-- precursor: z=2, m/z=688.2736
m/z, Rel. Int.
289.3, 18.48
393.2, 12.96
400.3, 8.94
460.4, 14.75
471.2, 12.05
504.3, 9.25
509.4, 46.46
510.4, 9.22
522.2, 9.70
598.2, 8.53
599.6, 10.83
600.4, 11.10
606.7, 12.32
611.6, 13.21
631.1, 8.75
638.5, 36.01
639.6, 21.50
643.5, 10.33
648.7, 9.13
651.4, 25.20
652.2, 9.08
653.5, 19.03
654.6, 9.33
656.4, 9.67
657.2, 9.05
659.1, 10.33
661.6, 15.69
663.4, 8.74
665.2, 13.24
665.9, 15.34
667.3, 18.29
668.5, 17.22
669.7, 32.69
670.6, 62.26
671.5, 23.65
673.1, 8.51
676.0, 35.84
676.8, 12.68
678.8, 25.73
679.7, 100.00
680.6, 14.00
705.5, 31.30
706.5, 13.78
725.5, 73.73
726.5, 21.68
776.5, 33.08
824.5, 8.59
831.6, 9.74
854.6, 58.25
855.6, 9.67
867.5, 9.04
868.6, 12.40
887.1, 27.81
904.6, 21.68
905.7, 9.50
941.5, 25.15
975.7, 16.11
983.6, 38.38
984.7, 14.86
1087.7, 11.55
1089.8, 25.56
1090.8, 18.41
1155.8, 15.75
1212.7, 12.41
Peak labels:
* 289.3 = y3+ +GGR
* 509.4 = y5+ +GY
* 638.5 = y6+ +E
* 725.5 = y7+ +S
* 854.6 = y8+ +E
* 983.6 = y9+ +E
* 1212.7 = y12+ +GGD
* 393.2 = b4+
* 522.2 = b5+ +E
* 651.4 = b6+ +E
* 867.5 = b8+ +SE
* 1087.7 = b10+ +GY
* 504.3 = b5-H2O+
* 679.7 = parent-H2O++
* 510.4 = y5+ M+1
* 652.2 = b6+ M+1
* 726.5 = y7+ M+1
* 855.6 = y8+ M+1
* 984.7 = y9+ M+1
Proposed peptide: YGGDEESEGYGGR
Match confidence: confident, 99%
Also possible: none in contention
Modifications: none
Theoretical neutral mass: 1374.5324 Da
Species: Selaginella moellendorffii
Measured neutral mass: 1374.533 Da
Order taken from the database: G2-D4, G9-Y10, G11-R13

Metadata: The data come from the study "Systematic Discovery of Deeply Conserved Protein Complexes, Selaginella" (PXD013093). Sample: Selaginella moellendorffii. Conditions of this sample: run type: fraction series; material: green tissue; extract: native protein extract, size exclusion chromatography; fraction: SEC fraction 04. Proteolysis: trypsin. The instrument was Orbitrap Fusion Lumos. Fragment m/z values are accurate only to about 0.5.